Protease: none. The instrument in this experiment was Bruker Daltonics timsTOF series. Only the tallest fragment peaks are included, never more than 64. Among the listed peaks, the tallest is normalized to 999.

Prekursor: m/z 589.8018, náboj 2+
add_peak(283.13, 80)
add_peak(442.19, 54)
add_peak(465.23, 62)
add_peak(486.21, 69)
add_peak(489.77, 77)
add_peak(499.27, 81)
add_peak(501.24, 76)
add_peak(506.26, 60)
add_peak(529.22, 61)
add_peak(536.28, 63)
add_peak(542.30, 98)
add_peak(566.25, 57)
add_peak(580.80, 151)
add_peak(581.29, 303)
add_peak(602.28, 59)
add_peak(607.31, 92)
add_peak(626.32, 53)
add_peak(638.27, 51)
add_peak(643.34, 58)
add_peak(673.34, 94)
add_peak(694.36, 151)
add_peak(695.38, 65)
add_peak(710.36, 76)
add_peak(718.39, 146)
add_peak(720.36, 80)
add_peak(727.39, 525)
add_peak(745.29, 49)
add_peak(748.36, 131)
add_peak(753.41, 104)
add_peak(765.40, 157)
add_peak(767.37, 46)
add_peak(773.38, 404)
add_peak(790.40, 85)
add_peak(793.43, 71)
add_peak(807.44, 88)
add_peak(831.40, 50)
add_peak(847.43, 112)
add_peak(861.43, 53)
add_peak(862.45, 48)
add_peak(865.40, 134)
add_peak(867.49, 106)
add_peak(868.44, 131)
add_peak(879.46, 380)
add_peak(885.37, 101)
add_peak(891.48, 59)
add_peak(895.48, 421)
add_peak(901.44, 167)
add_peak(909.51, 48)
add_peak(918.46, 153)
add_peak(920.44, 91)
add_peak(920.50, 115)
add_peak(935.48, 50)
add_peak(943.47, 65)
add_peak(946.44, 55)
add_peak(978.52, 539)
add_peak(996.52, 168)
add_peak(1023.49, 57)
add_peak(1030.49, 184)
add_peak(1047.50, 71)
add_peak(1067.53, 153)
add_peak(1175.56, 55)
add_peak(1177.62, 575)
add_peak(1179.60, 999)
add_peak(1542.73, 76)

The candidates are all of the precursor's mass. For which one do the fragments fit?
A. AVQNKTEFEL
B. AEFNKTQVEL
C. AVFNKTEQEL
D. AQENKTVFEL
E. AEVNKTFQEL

(E)
In terms of matched b and y ions, the counts are 2 for A, 4 for B, 4 for C, 2 for D and 10 for E.

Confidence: 99%
Labelled peaks:
978.52 y8
773.38 b7-NH3
879.46 y7
581.29 precursor-NH3^2
1030.49 b9-NH3
901.44 b8-NH3
765.40 y6
918.46 b8
580.80 precursor-H2O^2
748.36 y6-NH3
542.30 b5
790.40 b7
489.77 y8^2
1047.50 b9
536.28 y4
643.34 b6
626.32 b6-NH3
861.43 y7-H2O